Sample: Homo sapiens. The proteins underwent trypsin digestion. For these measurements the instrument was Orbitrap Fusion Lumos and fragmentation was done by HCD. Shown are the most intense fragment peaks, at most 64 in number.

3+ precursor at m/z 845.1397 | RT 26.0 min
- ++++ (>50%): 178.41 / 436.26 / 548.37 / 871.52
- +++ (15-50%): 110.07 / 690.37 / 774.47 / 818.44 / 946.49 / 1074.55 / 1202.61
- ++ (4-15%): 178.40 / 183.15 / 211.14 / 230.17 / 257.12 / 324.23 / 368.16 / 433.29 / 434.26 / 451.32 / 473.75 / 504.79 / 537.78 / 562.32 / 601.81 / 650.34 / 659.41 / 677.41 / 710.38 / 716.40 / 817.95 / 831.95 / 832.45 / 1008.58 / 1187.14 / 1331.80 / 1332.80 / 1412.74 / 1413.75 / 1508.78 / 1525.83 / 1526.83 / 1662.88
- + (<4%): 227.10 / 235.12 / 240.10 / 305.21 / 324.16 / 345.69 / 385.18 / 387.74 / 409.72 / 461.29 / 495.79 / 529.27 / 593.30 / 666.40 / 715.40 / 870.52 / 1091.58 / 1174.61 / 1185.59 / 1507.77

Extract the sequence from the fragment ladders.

The neutral mass of the precursor (m/z 845.1397, 3+) is 2532.397 Da.

y ladder (C-terminus first), start = water + proton (19.018):
y1 451.32: +432.30 = K(+304.21)
y2 548.37: +97.05 = P
y3 677.41: +129.04 = E
y4 774.47: +97.06 = P
y5 871.52: +97.05 = P
y6 1008.58: +137.06 = H
y? 1331.80: +323.22 = an unassigned stretch
Whole peptide (MH+) minus the last y ion: 1201.60 = an unassigned stretch

b ions: N-terminus first, starting mass one proton (1.007):
b1 434.26: +433.25 = E with the terminal +304.21
b2 562.32: +128.06 = Q
b3 690.37: +128.05 = Q
b4 818.44: +128.07 = Q
b5 946.49: +128.05 = Q
b6 1074.55: +128.06 = Q
b7 1202.61: +128.06 = Q
b9 1412.74: +210.13 = possibly L/I + P (order not shown)
b10 1525.83: +113.09 = L/I
b11 1662.88: +137.05 = H

Partial sequence: [+304.2071]-EQQQQQQ[210.13]LHPPEPK[+304.2071]. Read L as L or I.

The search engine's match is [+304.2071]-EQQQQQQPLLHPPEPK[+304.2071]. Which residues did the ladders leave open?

The gap of 210.13 is PL, calculated 210.137.
Peptide mass: 2532.395 Da (calculated).

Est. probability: 99%
Peak assignments: 110.07: immonium H; 183.15: internal-PL-CO; 211.14: internal-PL; 227.10: internal-PE; 235.12: internal-HP; 257.12: internal-QQ; 305.21: cleaved tag; 324.16: internal-PPE; 324.23: internal-PLL; 385.18: internal-QQQ; 387.74: y4++; 434.26: b1+; 436.26: y5++; 451.32: y1+; 461.29: internal-PLLH; 495.79: y6-H2O++; 504.79: y6++; 548.37: y2+; 562.32: b2+; 659.41: y3-H2O+; 666.40: y9++; 677.41: y3+; 690.37: b3+; 774.47: y4+; 818.44: b4+; 831.95: b11++; 832.45: b11++ iso1; 871.52: y5+; 946.49: b5+; 1008.58: y6+; 1074.55: b6+; 1174.61: a7+; 1185.59: b7-NH3+; 1202.61: b7+; 1331.80: y9+; 1332.80: y9+ iso1; 1412.74: b9+; 1413.75: b9+ iso1; 1525.83: b10+; 1526.83: b10+ iso1; 1662.88: b11+